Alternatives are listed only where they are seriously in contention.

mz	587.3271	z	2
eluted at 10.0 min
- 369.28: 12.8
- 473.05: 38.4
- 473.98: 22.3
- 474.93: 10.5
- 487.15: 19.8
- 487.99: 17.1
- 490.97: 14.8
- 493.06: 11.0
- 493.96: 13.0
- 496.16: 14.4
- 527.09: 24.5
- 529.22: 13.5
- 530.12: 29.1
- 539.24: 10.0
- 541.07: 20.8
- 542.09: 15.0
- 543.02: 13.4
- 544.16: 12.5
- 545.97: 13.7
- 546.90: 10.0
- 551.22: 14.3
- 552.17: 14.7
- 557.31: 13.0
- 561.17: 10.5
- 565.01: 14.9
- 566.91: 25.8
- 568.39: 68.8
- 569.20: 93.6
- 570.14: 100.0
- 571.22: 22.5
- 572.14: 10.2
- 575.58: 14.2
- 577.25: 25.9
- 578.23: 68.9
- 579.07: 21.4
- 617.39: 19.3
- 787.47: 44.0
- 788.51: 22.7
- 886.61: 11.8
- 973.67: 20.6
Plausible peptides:
1. SLSVGLENNLK, probability 99%
Calculated monoisotopic mass: 1172.6401 Da | Mass error: -0.4 ppm | Share of listed intensity explained: 22% | Bond coverage: 4 of 10 | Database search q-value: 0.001 | Taxon: Mus musculus | Neutral mass: 1172.640 Da | Order not fixed by the main ion series: S1-L2, G5-L6, E7-K11
Annotation:
prec-H2O^2 578.23
y7 787.47
y7 M+1 788.51
y9 973.67
y5 617.39
b6 557.31
b4-H2O 369.28
y8 886.61

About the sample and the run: This one is from Mus musculus. Sample details: strain: Neuro2a; material: cells; treatment: biotin; extract: streptavidin pull-down, SDS-PAGE gel slice, in-gel trypsin digest; method: nanoLC C18, LTQ-Orbitrap Velos Pro, data-dependent CID. The protein sample was treated with trypsin for digestion. Fragment tolerance: 0.5 m/z.